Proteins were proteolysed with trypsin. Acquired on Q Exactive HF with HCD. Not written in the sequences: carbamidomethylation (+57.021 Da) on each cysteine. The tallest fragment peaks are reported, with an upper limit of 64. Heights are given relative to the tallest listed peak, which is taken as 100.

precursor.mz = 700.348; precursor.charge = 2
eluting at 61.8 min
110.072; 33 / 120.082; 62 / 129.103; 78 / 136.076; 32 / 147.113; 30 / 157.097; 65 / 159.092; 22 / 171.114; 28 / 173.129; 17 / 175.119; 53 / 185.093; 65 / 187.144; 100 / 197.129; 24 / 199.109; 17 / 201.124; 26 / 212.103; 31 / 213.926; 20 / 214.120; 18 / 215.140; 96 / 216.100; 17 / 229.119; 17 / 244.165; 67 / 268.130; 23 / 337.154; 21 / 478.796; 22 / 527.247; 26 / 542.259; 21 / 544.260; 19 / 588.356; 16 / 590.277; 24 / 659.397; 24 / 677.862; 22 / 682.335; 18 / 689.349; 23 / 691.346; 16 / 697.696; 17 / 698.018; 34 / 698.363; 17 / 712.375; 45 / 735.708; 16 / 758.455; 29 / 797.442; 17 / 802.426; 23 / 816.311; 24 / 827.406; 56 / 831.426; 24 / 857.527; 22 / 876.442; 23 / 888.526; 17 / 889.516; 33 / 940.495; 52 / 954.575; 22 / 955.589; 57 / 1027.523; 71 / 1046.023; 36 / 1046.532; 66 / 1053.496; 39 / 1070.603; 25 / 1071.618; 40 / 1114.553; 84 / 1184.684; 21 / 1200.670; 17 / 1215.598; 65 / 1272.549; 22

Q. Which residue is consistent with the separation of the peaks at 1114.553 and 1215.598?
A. A gap of 101.045 fits threonine (T), residue mass 101.048.

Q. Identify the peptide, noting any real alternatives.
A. SPTSSLDYNLFR (confidence 99%)

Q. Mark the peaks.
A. y9+ = 1114.553, y8+ = 1027.523, y10+ = 1215.598, b2+ = 185.093, a2+ = 157.097, Imm-F = 120.082, y6+ = 827.406, y1+ = 175.119, y7+ = 940.495, y5+ = 712.375, Imm-Y = 136.076, b3-H2O+ = 268.130, parent-H2O++ = 691.346

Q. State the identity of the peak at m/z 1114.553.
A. You are looking at y9+ at m/z 1114.553, which corresponds to the last 9 residues (SSLDYNLFR), charge 1+.

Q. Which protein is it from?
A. ABC-type antigen peptide transporter (tap2a, Q801W2), residues 30 to 41.

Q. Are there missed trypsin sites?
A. No.